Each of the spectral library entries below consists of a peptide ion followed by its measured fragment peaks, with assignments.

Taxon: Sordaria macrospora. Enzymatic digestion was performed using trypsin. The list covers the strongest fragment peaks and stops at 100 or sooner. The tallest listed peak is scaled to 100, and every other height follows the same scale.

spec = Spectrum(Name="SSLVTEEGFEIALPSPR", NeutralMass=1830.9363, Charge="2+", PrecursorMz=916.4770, peaks=[(126.468, 1), (129.102, 2), (136.075, 3), (173.128, 2, "internal-SL-CO"), (175.071, 3, "b2"), (175.119, 2, "y1"), (183.113, 1, "internal-SL-H2O"), (185.092, 1, "internal-PS"), (185.164, 5, "internal-LV-CO"), (201.123, 6, "internal-SL"), (203.102, 2, "internal-TE-CO"), (213.087, 3, "internal-TE-H2O"), (213.160, 3, "internal-LV"), (231.097, 5, "internal-TE"), (242.149, 2), (243.133, 2, "internal-EI"), (244.166, 2), (255.145, 4, "y2-NH3"), (260.160, 1, "a3"), (270.145, 51, "b3-H2O"), (272.172, 8, "y2"), (288.155, 37, "b3"), (302.098, 3), (312.154, 3), (326.171, 3), (353.183, 1), (359.225, 5, "a4"), (360.139, 4, "internal-TEE"), (369.215, 1, "b4-H2O"), (371.192, 2), (387.224, 9, "b4"), (389.198, 1), (417.163, 2, "internal-TEEG"), (425.238, 4), (438.245, 1, "y4-H2O"), (439.237, 5), (451.231, 1), (452.245, 1), (456.256, 100, "y4"), (459.204, 1, "internal-VTEE"), (470.257, 4, "b5-H2O"), (471.246, 1), (482.225, 6), (488.271, 6, "b5"), (500.234, 4), (510.321, 2), (518.254, 1), (552.313, 1, "y5-NH3"), (569.342, 48, "y5"), (581.285, 3), (599.305, 7, "b6-H2O"), (617.310, 2, "b6"), (629.284, 1), (640.378, 38, "y6"), (647.292, 2), (675.258, 2), (710.330, 2), (728.349, 2, "b7-H2O"), (729.343, 1), (747.338, 2), (753.461, 25, "y7"), (785.368, 1, "b8-H2O"), (804.383, 1), (806.367, 1), (882.503, 22, "y8"), (887.421, 1), (932.426, 2, "b9-H2O"), (933.418, 2), (947.444, 1), (951.435, 1), (963.445, 3), (1009.531, 2), (1029.570, 18, "y9"), (1043.501, 1), (1061.489, 3), (1079.503, 2), (1080.481, 5), (1086.594, 60, "y10"), (1108.581, 2), (1175.551, 2), (1197.627, 2, "y11-H2O"), (1198.621, 4), (1215.633, 33, "y11"), (1216.636, 36, "y11 iso1"), (1217.623, 4), (1231.600, 3), (1264.562, 2), (1274.618, 2), (1294.601, 2), (1295.583, 6), (1304.648, 4), (1327.653, 4, "y12-NH3"), (1344.683, 16, "y12"), (1345.676, 41), (1402.687, 2), (1428.699, 5, "y13-NH3"), (1445.723, 50, "y13"), (1446.726, 79, "y13 iso1"), (1544.763, 2), (1545.797, 15)])
Certainty: high

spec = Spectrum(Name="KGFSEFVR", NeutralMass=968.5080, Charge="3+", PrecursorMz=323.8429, peaks=[(69.114, 1), (70.066, 3), (72.081, 21, "immonium V"), (77.651, 1), (79.416, 1), (84.045, 29, "immonium E-H2O"), (84.081, 42, "immonium K-NH3"), (85.029, 6), (86.097, 8), (87.056, 1), (91.054, 3), (95.406, 1), (101.107, 2, "a1"), (102.055, 49, "immonium E"), (116.071, 2), (120.081, 100, "immonium F"), (126.419, 2), (126.442, 2), (126.459, 2), (129.102, 9), (130.050, 10), (142.097, 4), (153.101, 6), (158.092, 6, "y1-NH3"), (159.113, 3), (168.113, 3, "b2-H2O"), (169.097, 6, "b2-NH3"), (171.077, 2), (171.113, 2), (175.119, 57, "y1"), (177.101, 2, "internal-GF-CO"), (186.122, 2, "b2"), (189.087, 2, "internal-SE-CO"), (199.071, 7, "internal-SE-H2O"), (200.140, 2), (205.096, 2, "internal-GF"), (211.131, 2, "y3++"), (217.081, 2, "internal-SE"), (219.149, 10, "internal-FV-CO"), (231.112, 3), (231.149, 3), (247.143, 3, "internal-FV"), (251.311, 2), (255.144, 7), (257.158, 9, "y2-NH3"), (274.187, 75, "y2"), (301.789, 5), (312.177, 4), (315.180, 6, "b3-H2O"), (316.165, 5, "b3-NH3"), (333.193, 12, "b3"), (357.190, 2), (363.146, 2), (385.184, 2), (386.217, 6), (402.213, 37, "b4-H2O"), (404.226, 3, "y3-NH3"), (419.238, 2), (420.224, 18, "b4"), (421.255, 76, "y3"), (437.248, 7), (501.740, 2), (531.251, 4, "b5-H2O"), (532.288, 16, "y4-H2O"), (549.263, 10, "b5"), (550.298, 3, "y4"), (708.618, 2), (778.054, 2)])
Certainty: high

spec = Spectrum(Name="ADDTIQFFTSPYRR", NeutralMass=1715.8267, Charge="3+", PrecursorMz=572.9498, peaks=[(120.077, 11), (126.491, 2), (129.102, 4), (136.075, 5, "immonium Y"), (141.066, 34), (159.077, 25, "a2"), (173.055, 2), (175.119, 23, "y1"), (187.071, 34, "b2"), (187.144, 7, "internal-TI-CO"), (189.087, 5, "internal-TS"), (197.128, 2, "internal-TI-H2O"), (199.070, 3, "internal-DT-H2O"), (201.124, 2), (215.138, 3, "internal-TI"), (217.081, 9, "internal-DT"), (223.155, 6), (231.060, 3, "internal-DD"), (242.150, 6, "internal-IQ"), (248.139, 4, "internal-QF-CO"), (251.150, 7), (276.133, 3, "internal-QF"), (276.166, 6), (284.160, 2), (302.097, 11, "b3"), (312.155, 6), (314.097, 4, "internal-DDT-H2O"), (315.176, 2), (332.108, 6, "internal-DDT"), (339.129, 2), (362.182, 1), (367.124, 5), (380.191, 2), (385.133, 14, "b4-H2O"), (389.254, 11), (390.207, 2, "y6++"), (403.145, 12, "b4"), (427.179, 2), (439.725, 2), (440.213, 2), (461.218, 5), (463.746, 7, "y7++"), (470.219, 2), (472.326, 2), (479.256, 4), (488.234, 2), (488.316, 13), (533.289, 3), (536.280, 3), (583.790, 3), (587.350, 6), (591.331, 4, "y4"), (592.304, 9, "y9-H2O++"), (605.299, 2), (619.355, 7), (636.359, 2), (651.310, 2), (661.343, 8, "y5-NH3"), (678.362, 2, "y5"), (680.337, 2), (686.360, 5), (701.434, 4), (702.400, 6), (703.391, 7), (709.333, 18), (719.369, 2), (743.874, 1), (752.362, 3), (756.883, 10, "y12-H2O++"), (757.374, 5, "y12-NH3++"), (762.392, 10, "y6-NH3"), (767.387, 8), (772.472, 3), (779.410, 4, "y6"), (793.417, 2), (802.487, 2), (813.432, 3), (814.400, 7, "y13-H2O++"), (815.423, 2), (821.403, 7), (830.458, 3), (831.452, 5), (878.426, 2), (887.494, 4), (895.450, 5), (909.453, 11, "y7-NH3"), (917.445, 4), (926.474, 4, "y7"), (950.475, 2), (951.458, 2), (958.534, 3), (1056.521, 13, "y8-NH3"), (1073.542, 37, "y8"), (1184.582, 34, "y9-NH3"), (1201.605, 74, "y9"), (1314.693, 59, "y10"), (1397.704, 4), (1415.734, 65, "y11"), (1530.768, 100, "y12"), (1645.797, 39, "y13")])
Certainty: high